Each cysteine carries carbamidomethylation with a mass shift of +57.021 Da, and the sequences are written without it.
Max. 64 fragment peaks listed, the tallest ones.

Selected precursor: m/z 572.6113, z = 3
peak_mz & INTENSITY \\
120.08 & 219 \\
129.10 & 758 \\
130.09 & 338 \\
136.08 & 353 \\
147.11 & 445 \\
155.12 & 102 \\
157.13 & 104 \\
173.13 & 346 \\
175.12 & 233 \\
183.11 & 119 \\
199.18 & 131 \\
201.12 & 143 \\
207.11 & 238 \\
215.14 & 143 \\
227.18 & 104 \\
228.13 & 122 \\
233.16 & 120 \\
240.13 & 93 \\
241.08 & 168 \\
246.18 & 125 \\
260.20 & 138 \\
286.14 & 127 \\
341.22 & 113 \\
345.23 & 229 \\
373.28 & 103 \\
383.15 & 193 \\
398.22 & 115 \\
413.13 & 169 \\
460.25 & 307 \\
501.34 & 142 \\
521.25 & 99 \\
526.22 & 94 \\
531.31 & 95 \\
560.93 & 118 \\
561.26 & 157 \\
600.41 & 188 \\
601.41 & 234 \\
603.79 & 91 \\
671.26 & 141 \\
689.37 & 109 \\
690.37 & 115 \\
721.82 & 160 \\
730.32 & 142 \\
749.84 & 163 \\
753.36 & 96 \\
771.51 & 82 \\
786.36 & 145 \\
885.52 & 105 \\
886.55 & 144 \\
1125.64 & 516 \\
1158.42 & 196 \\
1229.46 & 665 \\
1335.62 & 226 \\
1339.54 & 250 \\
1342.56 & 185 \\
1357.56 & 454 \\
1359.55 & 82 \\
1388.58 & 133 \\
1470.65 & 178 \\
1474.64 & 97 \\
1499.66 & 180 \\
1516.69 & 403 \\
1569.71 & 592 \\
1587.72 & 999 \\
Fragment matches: 147.11 [y1 +K], 246.18 [y2 +V], 531.31 [y5 +GDI], 1516.69 [y13], 1587.72 [y14 +A], 1357.56 [b12], 1470.65 [b13 +I], 1569.71 [b14 +V], 129.10 [y1-H2O], 130.09 [y1-NH3], 603.79 [y11-H2O^2], 1335.62 [y12-H2O], 1499.66 [y13-NH3], 749.84 [y13-H2O^2], 183.11 [b2-NH3], 286.14 [LGD internal], 136.08 [Y immonium]
Top hit: KAYEEANDLLGDIVK with a calcium ion in place of two protons (+37.947 Da) (unlocalised) (speculative)

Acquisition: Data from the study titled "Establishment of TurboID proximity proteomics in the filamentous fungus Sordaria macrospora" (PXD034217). This one is from Sordaria macrospora. Sample conditions: material: mycelium; medium: Sordaria Westergaard's medium with 50 nM biotin and 40 mg/L arginine; time: 4 days growth; treatment: biotin boost 10 µM, 30 min; extract: biotin affinity purification (Strep-Tactin). Enzymatic digestion was performed using trypsin. Tandem mass spectra were obtained on Q Exactive HF. Where isotope peaks gave a fragment's charge, it was converted to its singly charged m/z.